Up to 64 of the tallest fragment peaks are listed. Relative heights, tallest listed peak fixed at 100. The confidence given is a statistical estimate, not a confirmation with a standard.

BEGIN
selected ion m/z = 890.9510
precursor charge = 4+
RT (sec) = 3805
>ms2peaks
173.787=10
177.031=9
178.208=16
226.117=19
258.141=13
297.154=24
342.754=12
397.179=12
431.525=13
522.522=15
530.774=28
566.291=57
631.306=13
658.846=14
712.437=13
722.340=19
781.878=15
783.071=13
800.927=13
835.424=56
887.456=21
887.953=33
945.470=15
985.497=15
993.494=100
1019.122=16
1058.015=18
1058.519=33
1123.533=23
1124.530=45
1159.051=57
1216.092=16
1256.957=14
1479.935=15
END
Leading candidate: DVLHEQLPQALAMEPDLVTVC[Carbamidomethyl]VGMNDVTRPGR, probable
Calculated monoisotopic mass: 3559.7585 Da
Precursor error: +4.6 ppm
Matched intensity: 61%
Cleavages seen: 9 of 31
Protein: Lipolytic enzyme, G-D-S-L (MSMEI_3594, I7G3D5)
Location: 59-90
Ion assignments: 226.117 = internal-PQ | 297.154 = internal-PQA | 530.774 = b9²⁺ | 566.291 = b10²⁺ | 722.340 = b6 | 835.424 = b7 | 887.456 = y16²⁺ | 887.953 = y16²⁺ M+1 | 993.494 = y18²⁺ | 1058.015 = y19²⁺ | 1058.519 = y19²⁺ M+1 | 1123.533 = y20²⁺ | 1159.051 = y21²⁺

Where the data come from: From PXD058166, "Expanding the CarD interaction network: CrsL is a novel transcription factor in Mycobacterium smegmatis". Taxon: Mycolicibacterium smegmatis. FLAG pull-downs were used to find interaction partners of the essential transcription factor CarD and of ApeB in Mycobacterium smegmatis. Eluates from CarD-FLAG, ApeB-FLAG and untagged wild-type strains were analysed at exponential and stationary growth phase, one run each. Sample conditions: material: cells; genotype: ApeB-FLAG; treatment: anhydrotetracycline induction; dose: 10 ng/mL anhydrotetracycline; time: stationary phase (24 h); medium: Middlebrook 7H9 with 0.2% glycerol and 0.05% Tween 80; extract: anti-FLAG immunoprecipitation eluate. enzyme=trypsin. How were the spectra acquired? On Orbitrap Fusion Lumos, using HCD.